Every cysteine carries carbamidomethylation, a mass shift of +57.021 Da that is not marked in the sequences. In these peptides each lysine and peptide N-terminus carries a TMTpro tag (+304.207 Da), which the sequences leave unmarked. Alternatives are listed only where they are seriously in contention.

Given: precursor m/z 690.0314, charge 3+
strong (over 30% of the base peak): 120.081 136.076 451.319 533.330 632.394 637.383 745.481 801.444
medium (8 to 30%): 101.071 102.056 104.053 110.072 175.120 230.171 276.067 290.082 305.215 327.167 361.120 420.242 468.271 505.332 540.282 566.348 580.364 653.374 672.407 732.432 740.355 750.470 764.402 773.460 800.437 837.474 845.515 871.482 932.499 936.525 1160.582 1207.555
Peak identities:
175.120  y_1
540.282  y_4
653.374  y_5
800.437  y_6
871.482  y_7
420.242  b_1
533.330  b_2
632.394  b_3
745.481  b_4
505.332  a_2
290.082  internal CE
361.120  internal CEA
102.056  immonium E
120.081  immonium F
136.076  immonium Y
305.215  intact tag
Proposed sequence: DLVLYCEAFLTTYR
Estimated probability: 0.99
Competing matches: none found
Monoisotopic mass: 2067.0672 Da
Precursor error: +2.5 ppm
Cleavages seen: 9 of 13
Protein match: CRK SH3-binding GNRP (Rapgef1, Q3UHC1)
Protein's organism: Mus musculus
Measured neutral mass: 2067.072 Da
Order taken from the database: Y5-E7, T11-Y13

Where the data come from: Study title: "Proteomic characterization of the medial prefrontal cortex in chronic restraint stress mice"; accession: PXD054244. Species of origin: Mus musculus. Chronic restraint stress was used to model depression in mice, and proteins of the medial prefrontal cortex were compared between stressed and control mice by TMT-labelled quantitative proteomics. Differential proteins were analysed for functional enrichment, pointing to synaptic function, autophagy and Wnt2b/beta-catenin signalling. Conditions of this sample: material: medial prefrontal cortex. The protease here was trypsin. MS/MS acquired on Orbitrap Fusion Lumos.